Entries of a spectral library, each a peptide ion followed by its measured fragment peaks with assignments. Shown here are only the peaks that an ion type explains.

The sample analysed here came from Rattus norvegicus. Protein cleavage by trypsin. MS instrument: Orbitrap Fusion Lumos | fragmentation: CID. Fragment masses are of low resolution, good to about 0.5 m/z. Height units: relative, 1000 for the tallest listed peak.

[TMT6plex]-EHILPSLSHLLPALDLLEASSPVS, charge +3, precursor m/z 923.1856
302.29/92 y3
389.28/50 y4
547.36/25 y6
660.70/84 b16^3+
676.39/44 y7
679.14/73 b10^2+
698.38/130 b17^3+
735.79/362 b11^2+
741.40/309 b18^3+
765.12/216 b19^3+
794.07/39 b20^3+
876.39/170 b14^2+
888.52/114 b6-18 or b23^3+
933.60/69 b15^2+
990.41/205 b16^2+
1046.70/146 b17^2+
1111.17/156 b18^2+
1146.70/197 b19^2+
1181.22/94 b20-18^2+
1190.61/485 b20^2+
1215.72/117 a9
1225.07/744 b21-18^2+
1234.09/1000 b21^2+
1298.74/70 y13
1299.71/39 y13 isotope
How sure: confident, 99%

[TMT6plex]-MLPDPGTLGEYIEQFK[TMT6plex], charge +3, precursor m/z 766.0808
376.29/348 y1
377.26/49 y1 isotope
474.30/67 b2
518.89/83 b8-18^2+
523.31/381 y2
524.27/73 y2 isotope
527.97/47 b8^2+
556.47/54 b9^2+
620.79/114 b10^2+
651.42/174 y3
652.38/49 y3 isotope
686.35/216 b4
687.39/54 b4 isotope
702.64/554 b11^2+
780.44/233 y4
781.43/73 y4 isotope
814.50/64 b13-18^2+
823.62/110 b13^2+
878.66/42 b14-18^2+
887.71/94 b14^2+
893.58/104 y5
894.51/39 y5 isotope
941.53/62 b7
961.25/1000 b15^2+
1054.60/134 b8
1055.57/64 b8 isotope
1240.67/107 b10
1241.66/58 b10 isotope
1403.75/58 b11
How sure: confident, 99%

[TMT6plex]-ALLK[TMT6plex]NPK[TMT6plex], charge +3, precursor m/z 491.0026
301.19/155 b1
376.24/188 y1
414.26/196 b2
442.91/325 b4^2+
473.04/1000 y4^2+
485.18/700 p-18^3+
499.99/412 b5^2+
527.31/121 b3
529.37/261 y5^2+
585.79/287 y6^2+
587.33/168 y3
How sure: confident, 99%

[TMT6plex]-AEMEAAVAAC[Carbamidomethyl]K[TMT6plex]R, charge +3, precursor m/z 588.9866
301.22/148 b1
430.28/262 b2
466.34/146 b7^2+
538.45/997 y8^2+
603.01/140 y9^2+
668.51/661 y10^2+
675.43/295 y3-17
690.35/546 b4
733.11/919 y11^2+
761.40/397 b5
795.71/1000 b11^2+
817.48/309 y5-17
818.48/124 y5-17 isotope
832.40/655 b6
833.34/172 b6 isotope
834.44/309 y5
931.47/153 b7
How sure: confident, 99%